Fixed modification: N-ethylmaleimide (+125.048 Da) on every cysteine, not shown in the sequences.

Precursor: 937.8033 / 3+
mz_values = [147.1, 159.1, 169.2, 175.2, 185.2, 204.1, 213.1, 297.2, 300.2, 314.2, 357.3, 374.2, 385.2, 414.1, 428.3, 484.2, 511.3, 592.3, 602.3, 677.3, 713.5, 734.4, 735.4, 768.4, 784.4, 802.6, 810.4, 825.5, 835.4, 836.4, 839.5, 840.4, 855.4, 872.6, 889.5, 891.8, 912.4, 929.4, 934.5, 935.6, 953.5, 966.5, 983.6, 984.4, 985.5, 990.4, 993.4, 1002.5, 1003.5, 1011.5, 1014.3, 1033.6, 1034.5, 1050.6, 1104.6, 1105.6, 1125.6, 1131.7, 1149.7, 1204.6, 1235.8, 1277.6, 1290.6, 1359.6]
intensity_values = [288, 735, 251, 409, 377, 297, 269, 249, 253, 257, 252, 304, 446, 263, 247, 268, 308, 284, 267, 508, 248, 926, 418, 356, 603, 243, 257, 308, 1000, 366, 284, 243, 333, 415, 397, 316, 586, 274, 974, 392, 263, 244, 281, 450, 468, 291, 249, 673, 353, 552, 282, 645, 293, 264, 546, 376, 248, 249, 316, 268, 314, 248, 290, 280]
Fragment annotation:
- 147.1: y1+
- 204.1: y2+
- 374.2: y4+
- 677.3: y7+
- 734.4: y8+
- 835.4: y9+
- 934.5: y10+
- 1033.6: y11+
- 1104.6: y12+
- 1290.6: y13+
- 872.6: y18++
- 385.2: b3+
- 484.2: b4+
- 784.4: b7+
- 855.4: b8+
- 428.3: b8++
- 912.4: b9+
- 1011.5: b10+
- 993.4: b10-H2O+
- 1050.6: b11-H2O+
- 1204.6: b13-H2O+
- 300.2: a2+
- 357.3: y4-NH3+ or a3+
- 159.1: imm. W
- 735.4: y8+ isotope
- 836.4: y9+ isotope
- 935.6: y10+ isotope
- 1034.5: y11+ isotope
- 1105.6: y12+ isotope
Candidate peptides:
1) [Acetyl]-VWGVGNEAGVGPGLGEWAVVTGSTDGIGK: 80%
2) anything else: 20%
Precursor neutral mass: 2810.388 Da

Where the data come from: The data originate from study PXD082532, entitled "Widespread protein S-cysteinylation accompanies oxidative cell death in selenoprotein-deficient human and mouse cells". Organisms in this study: Homo sapiens and Mus musculus. Recorded for this sample: extract: in-gel tryptic digest. The protease here was trypsin. Run on Orbitrap Fusion Lumos, fragmented with HCD. Fragment masses are of low resolution, good to about 0.5 m/z.